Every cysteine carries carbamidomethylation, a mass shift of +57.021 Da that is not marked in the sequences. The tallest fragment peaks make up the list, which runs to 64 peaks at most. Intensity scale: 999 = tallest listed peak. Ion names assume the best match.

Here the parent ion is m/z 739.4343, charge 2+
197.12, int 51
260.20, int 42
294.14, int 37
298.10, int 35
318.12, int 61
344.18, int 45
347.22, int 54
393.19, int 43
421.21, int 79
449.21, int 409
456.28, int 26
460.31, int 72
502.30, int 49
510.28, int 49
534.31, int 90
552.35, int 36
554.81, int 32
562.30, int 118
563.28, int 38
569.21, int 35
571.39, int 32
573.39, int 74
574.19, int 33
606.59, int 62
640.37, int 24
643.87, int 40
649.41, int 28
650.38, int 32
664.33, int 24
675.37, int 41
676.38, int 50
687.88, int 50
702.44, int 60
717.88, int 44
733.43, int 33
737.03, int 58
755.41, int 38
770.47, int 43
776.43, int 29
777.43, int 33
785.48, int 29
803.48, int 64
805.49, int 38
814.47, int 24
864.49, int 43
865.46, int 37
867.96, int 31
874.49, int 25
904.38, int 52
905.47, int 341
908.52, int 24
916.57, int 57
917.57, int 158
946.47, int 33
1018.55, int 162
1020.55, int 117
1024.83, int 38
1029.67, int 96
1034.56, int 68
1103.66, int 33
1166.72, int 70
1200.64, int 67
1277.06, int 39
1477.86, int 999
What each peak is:
* 260.20 = y2
* 347.22 = y3
* 460.31 = y4
* 573.39 = y5
* 702.44 = y6
* 803.48 = y7
* 916.57 = y8
* 1029.67 = y9
* 1166.72 = y10
* 449.21 = b4
* 562.30 = b5
* 776.43 = b7
* 905.47 = b8
* 1018.55 = b9
* 785.48 = y7-18
* 1200.64 = b11-18
* 534.31 = a5
* 1477.86 = p
Peptide call: [Gln->pyro-Glu]-QSIHLLTELLSLK
How sure: 0.99
Mods: cyclisation to pyroglutamate on the N-terminus
Elemental formula: C68H116N16O20
Explained intensity: 58%
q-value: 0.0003
Protein match: Uncharacterized protein C3orf20 homolog (Q8CDN1)
Order not fixed by the main ion series: Q1-I3, L12-K13

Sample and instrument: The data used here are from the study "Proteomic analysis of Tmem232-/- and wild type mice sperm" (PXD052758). The sample originates from Mus musculus. Sample details: material: sperm from caudal epididymis; time: 8 weeks old; multiplexed genotypes: Tmem232 knockout and wild type. For digestion, trypsin was used. What were the spectra measured on? timsTOF Pro. The peak lists were processed by MaxQuant, which moves fragments of known charge to their 1+ m/z.